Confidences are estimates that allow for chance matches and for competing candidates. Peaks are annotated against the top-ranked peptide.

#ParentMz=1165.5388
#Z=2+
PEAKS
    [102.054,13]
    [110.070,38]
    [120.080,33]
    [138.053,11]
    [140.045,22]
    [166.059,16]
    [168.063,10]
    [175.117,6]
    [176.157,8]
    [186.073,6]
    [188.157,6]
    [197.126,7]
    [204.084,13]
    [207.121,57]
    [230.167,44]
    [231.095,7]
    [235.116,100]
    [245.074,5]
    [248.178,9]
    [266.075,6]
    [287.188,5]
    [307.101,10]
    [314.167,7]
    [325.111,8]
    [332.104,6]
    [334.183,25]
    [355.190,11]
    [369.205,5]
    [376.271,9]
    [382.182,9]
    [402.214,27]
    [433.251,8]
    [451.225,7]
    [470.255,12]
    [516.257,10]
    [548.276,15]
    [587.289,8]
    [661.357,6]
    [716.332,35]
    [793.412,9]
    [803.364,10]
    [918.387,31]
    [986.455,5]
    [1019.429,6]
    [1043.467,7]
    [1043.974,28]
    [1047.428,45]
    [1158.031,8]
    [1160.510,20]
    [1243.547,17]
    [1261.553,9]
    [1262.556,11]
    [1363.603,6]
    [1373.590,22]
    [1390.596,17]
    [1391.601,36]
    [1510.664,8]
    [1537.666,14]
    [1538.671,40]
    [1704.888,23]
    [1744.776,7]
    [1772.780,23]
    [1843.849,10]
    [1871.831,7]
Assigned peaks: [(793.412, "y7"), (287.188, "b1 +[TMT6plex]-G"), (402.214, "b2 +D"), (516.257, "b3 +N"), (587.289, "b4 +A"), (716.332, "b5 +E"), (803.364, "b6 +S"), (918.387, "b7 +D"), (1047.428, "b8 +E"), (1160.510, "b9 +I"), (1261.553, "b10 +T"), (1390.596, "b11 +E"), (1537.666, "b12 +F"), (1243.547, "b10-H2O"), (1019.429, "a8"), (314.167, "VVD internal"), (332.104, "ESD internal"), (334.183, "PHV internal"), (382.182, "FPH internal"), (433.251, "PHVV internal"), (451.225, "HVVD internal"), (548.276, "PHVVD internal"), (661.357, "PHVVDL internal"), (102.054, "Imm-E"), (110.070, "Imm-H"), (120.080, "Imm-F"), (230.167, "cleaved tag"), (1262.556, "b10 iso1")]
Hits:
1. [TMT6plex]-GDNAESDEITEFPHVVDLN: 0.99
Chemical formula: C97[13C]4H153N24[15N]O38; Calculated mass: 2329.0913 Da; Precursor mass error: -12.1 ppm; Bonds covered: 12 of 18; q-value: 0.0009; Protein match: ZP domain-containing protein (NEMVEDRAFT_v1g204835, A7S0C8); Protein positions: 200-218; Organism: Nematostella vectensis

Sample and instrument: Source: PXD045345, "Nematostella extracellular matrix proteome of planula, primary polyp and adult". The sample originates from Nematostella vectensis. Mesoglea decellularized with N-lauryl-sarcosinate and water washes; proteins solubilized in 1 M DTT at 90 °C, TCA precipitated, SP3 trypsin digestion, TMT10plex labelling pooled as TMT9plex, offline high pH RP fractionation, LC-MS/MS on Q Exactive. Recorded for this sample: material: decellularized mesoglea (extracellular matrix). Proteins were digested with trypsin. Source instrument: Q Exactive.